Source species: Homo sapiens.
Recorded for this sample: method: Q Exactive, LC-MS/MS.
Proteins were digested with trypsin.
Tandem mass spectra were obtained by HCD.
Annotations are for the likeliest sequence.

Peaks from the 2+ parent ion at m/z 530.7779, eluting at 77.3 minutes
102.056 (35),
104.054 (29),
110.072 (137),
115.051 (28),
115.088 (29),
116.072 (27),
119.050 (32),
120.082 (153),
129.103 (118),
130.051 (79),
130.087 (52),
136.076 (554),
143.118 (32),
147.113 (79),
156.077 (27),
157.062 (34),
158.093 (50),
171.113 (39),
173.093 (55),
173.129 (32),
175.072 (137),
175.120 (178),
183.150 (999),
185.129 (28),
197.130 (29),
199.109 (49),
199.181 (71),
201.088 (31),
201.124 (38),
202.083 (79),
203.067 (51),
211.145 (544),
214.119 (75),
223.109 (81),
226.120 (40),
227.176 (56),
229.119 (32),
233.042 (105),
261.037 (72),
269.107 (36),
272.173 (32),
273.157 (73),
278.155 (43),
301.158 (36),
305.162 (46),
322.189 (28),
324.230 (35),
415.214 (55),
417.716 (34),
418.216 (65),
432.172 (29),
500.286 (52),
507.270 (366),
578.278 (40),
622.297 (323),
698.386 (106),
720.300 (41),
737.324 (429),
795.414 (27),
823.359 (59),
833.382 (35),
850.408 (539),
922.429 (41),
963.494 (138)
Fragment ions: 175.120 (y1 +R), 322.189 (y2 +F), 507.270 (y4 +GQ), 622.297 (y5 +D), 737.324 (y6 +N(deam)), 850.408 (y7 +L), 963.494 (y8 +L), 211.145 (b2 +PL), 324.230 (b3 +L), 158.093 (y1-NH3), 305.162 (y2-NH3), 720.300 (y6-NH3), 833.382 (y7-NH3), 183.150 (a2), 199.181 (internal LL-CO), 201.124 (internal LN(deam)-CO), 227.176 (internal LL), 229.119 (internal LN(deam)), 120.082 (F immonium)
Sequence: PLLN(deam)DGQFR
Est. probability: 99%
PTMs: deamidation on N4
Error: +6.0 ppm
Explained intensity: 58%
Cleavages seen: 7 of 8
Source protein: Carnitine O-palmitoyltransferase 2, mitochondrial (CPT2, P23786)
Protein positions: 70-78
Residues the ladder does not order: G6-Q7